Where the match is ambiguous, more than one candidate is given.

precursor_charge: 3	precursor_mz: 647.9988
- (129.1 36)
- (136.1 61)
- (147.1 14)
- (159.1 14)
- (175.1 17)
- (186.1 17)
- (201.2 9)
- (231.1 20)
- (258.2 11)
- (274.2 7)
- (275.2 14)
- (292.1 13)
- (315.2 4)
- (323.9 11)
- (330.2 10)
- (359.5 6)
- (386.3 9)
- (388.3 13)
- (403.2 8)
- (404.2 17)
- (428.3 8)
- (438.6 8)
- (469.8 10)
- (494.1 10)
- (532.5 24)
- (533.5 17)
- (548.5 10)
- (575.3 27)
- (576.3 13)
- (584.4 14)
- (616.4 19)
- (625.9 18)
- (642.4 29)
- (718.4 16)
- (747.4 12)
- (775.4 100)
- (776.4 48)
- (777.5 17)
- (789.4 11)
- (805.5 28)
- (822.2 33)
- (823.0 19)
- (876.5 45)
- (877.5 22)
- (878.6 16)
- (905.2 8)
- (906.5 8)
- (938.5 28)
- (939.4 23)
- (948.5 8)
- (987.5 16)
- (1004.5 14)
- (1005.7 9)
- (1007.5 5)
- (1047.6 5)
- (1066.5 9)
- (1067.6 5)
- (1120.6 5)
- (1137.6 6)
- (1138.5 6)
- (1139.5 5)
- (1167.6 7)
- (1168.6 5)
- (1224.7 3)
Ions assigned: y1 +K = 147.1; y2 +Q = 275.2; y3 +E = 404.2; y5 +WK = 718.4; y6 +S = 805.5; y6(2+) = 403.2; y7 +A = 876.5; y8 +Q = 1004.5; y9 +Y = 1167.6; y9(2+) = 584.4; b4 = 428.3; b5 +F = 575.3; b6(2+) +A = 323.9; b7 +E = 775.4; b7(2+) = 388.3; b8 +Y = 938.5; b8(2+) = 469.8; b9 +Q = 1066.5; b10 +A = 1137.6; b11 +S = 1224.7; y2-NH3 = 258.2; y3-H2O = 386.3; b10-NH3 = 1120.6; a7 = 747.4; y1-H2O or a1 = 129.1; prec-H2O(3+) = 642.4; Imm-Y = 136.1; Imm-W = 159.1; b5 M+1 = 576.3; b7 M+1 = 776.4; y7 M+1 = 877.5; y8 M+1 = 1005.7; b9 M+1 = 1067.6; y9 M+1 = 1168.6
Candidate: RLGTFAEYQASWKEQK, 99%
Molecular formula: C88H132N24O26; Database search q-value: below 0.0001; Protein match: Protein Shroom2 (Shroom2, A2ALU4); Residues: 907-922; Organism: Mus musculus; Observed mass: 1940.975 Da; Order not shown by the fragments: R1-T4, W12-K13

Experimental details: The sample under study is from Mus musculus. Recorded for this sample: strain: TX1072 female embryonic stem cell line or derived clone; material: embryonic stem cell nuclear extract; extract: anti-FLAG immunoprecipitation, on-bead digest. Peptides were produced with trypsin as the protease. Measured on Orbitrap Fusion (HCD). MS2 resolution: low (0.5 m/z tolerance).